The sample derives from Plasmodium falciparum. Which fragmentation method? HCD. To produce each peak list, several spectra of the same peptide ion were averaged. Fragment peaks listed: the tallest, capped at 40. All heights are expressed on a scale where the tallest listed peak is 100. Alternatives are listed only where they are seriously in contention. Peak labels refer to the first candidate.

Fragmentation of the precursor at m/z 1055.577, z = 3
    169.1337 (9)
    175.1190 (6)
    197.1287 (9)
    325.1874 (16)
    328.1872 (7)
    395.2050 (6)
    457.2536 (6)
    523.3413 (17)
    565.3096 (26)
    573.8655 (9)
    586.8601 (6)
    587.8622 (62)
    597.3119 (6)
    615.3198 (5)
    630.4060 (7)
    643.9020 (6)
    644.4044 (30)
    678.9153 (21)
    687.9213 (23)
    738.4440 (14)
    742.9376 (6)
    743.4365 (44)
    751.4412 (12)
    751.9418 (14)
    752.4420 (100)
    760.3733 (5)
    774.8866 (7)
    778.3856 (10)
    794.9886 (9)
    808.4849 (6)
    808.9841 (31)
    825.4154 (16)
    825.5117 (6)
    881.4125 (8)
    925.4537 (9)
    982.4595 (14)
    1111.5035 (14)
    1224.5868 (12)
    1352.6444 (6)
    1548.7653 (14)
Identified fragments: 175.1190 (y1+ +R), 395.2050 (y3+ +GY), 565.3096 (y5+ +GI), 881.4125 (y8+ +SND), 982.4595 (y9+ +T), 1111.5035 (y10+ +E), 1224.5868 (y11+ +L), 1352.6444 (y12+ +Q), 1548.7653 (y14+ +PV), 774.8866 (y14++), 523.3413 (b5++), 587.8622 (b6++ +E), 644.4044 (b7++ +I), 687.9213 (b8++ +S), 752.4420 (b9++ +E), 808.9841 (b10++ +I), 678.9153 (b8-H2O++), 743.4365 (b9-H2O++), 169.1337 (PV-CO internal), 197.1287 (PV internal), 325.1874 (PVQ internal)
Hits:
1) [iTRAQ4plex]-K[iTRAQ4plex]K[iTRAQ4plex]NLEEISEIPVQLETSNDGIGYR	near certain, 99%
PTMs: an iTRAQ 4-plex tag on the N-terminus, an iTRAQ 4-plex tag on K1 and an iTRAQ 4-plex tag on K2
Theoretical neutral mass: 3163.7090 Da
Bonds covered: 14 of 23
Source protein: High molecular weight rhoptry protein 3 (RhopH3, Q8I395)
Protein's organism: Plasmodium falciparum